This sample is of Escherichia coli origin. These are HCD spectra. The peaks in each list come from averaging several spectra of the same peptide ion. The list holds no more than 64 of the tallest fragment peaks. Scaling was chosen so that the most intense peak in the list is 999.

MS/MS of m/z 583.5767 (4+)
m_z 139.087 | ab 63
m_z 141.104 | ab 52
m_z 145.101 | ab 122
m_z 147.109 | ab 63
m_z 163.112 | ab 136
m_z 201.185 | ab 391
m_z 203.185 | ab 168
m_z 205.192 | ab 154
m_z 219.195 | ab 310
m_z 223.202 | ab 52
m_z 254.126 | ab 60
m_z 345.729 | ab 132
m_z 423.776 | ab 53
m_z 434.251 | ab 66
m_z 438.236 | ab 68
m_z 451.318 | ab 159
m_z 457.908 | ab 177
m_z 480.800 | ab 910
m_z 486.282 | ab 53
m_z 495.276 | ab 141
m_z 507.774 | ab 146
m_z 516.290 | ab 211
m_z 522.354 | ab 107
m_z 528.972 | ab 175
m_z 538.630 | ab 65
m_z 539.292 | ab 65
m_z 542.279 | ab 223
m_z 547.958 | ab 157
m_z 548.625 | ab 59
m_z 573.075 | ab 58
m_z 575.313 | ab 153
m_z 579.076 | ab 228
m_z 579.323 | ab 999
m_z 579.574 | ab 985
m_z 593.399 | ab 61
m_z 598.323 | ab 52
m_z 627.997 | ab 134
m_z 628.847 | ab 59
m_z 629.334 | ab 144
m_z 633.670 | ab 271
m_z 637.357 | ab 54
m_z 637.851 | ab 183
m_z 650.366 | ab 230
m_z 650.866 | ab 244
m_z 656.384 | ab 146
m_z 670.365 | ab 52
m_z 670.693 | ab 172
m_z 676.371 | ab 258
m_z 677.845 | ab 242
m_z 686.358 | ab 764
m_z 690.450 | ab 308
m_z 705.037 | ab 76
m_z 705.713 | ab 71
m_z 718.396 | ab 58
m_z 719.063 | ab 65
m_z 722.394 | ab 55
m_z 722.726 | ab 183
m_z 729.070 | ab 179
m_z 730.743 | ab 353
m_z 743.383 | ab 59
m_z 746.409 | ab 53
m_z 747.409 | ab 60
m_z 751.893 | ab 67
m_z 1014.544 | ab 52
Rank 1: (itraq8)-RGGGNERPQN(deam)NRPAAK(itraq8)
Match confidence: high, 95%
Modified residues: an iTRAQ 8-plex tag on the N-terminus, deamidation on N10 and an iTRAQ 8-plex tag on K16 | Protein: Protein YhgF (yhgF, P46837) | Organism: Escherichia coli
Identified fragments:
m_z 139.087 | ab 63 | assignment ?
m_z 141.104 | ab 52 | assignment ?
m_z 145.101 | ab 122 | assignment ?
m_z 147.109 | ab 63 | assignment ?
m_z 163.112 | ab 136 | assignment ?
m_z 201.185 | ab 391 | assignment ?
m_z 203.185 | ab 168 | assignment ?
m_z 205.192 | ab 154 | assignment ?
m_z 219.195 | ab 310 | assignment ?
m_z 223.202 | ab 52 | assignment ?
m_z 254.126 | ab 60 | assignment ?
m_z 345.729 | ab 132 | assignment y4^2+
m_z 423.776 | ab 53 | assignment y5^2+
m_z 434.251 | ab 66 | assignment y9^3+
m_z 438.236 | ab 68 | assignment b6^2+
m_z 451.318 | ab 159 | assignment y1
m_z 457.908 | ab 177 | assignment b10^3+
m_z 480.800 | ab 910 | assignment y6^2+
m_z 486.282 | ab 53 | assignment y10^3+
m_z 495.276 | ab 141 | assignment ?
m_z 507.774 | ab 146 | assignment b7-17^2+
m_z 516.290 | ab 211 | assignment b7^2+
m_z 522.354 | ab 107 | assignment y2
m_z 528.972 | ab 175 | assignment ?
m_z 538.630 | ab 65 | assignment ?
m_z 539.292 | ab 65 | assignment ?
m_z 542.279 | ab 223 | assignment ?
m_z 547.958 | ab 157 | assignment b12^3+
m_z 548.625 | ab 59 | assignment ?
m_z 573.075 | ab 58 | assignment ?
m_z 575.313 | ab 153 | assignment ?
m_z 579.076 | ab 228 | assignment precursor-18^4+
m_z 579.323 | ab 999 | assignment precursor-17^4+
m_z 579.574 | ab 985 | assignment precursor-17^4+ iso1
m_z 593.399 | ab 61 | assignment y3
m_z 598.323 | ab 52 | assignment ?
m_z 627.997 | ab 134 | assignment ?
m_z 628.847 | ab 59 | assignment b9^2+
m_z 629.334 | ab 144 | assignment ?
m_z 633.670 | ab 271 | assignment ?
m_z 637.357 | ab 54 | assignment ?
m_z 637.851 | ab 183 | assignment ?
m_z 650.366 | ab 230 | assignment ?
m_z 650.866 | ab 244 | assignment y9^2+
m_z 656.384 | ab 146 | assignment ?
m_z 670.365 | ab 52 | assignment ?
m_z 670.693 | ab 172 | assignment ?
m_z 676.371 | ab 258 | assignment ?
m_z 677.845 | ab 242 | assignment b10-17^2+
m_z 686.358 | ab 764 | assignment b10^2+
m_z 690.450 | ab 308 | assignment y4
m_z 705.037 | ab 76 | assignment ?
m_z 705.713 | ab 71 | assignment ?
m_z 718.396 | ab 58 | assignment ?
m_z 719.063 | ab 65 | assignment ?
m_z 722.394 | ab 55 | assignment ?
m_z 722.726 | ab 183 | assignment ?
m_z 729.070 | ab 179 | assignment ?
m_z 730.743 | ab 353 | assignment ?
m_z 743.383 | ab 59 | assignment b11^2+
m_z 746.409 | ab 53 | assignment ?
m_z 747.409 | ab 60 | assignment ?
m_z 751.893 | ab 67 | assignment ?
m_z 1014.544 | ab 52 | assignment b7-17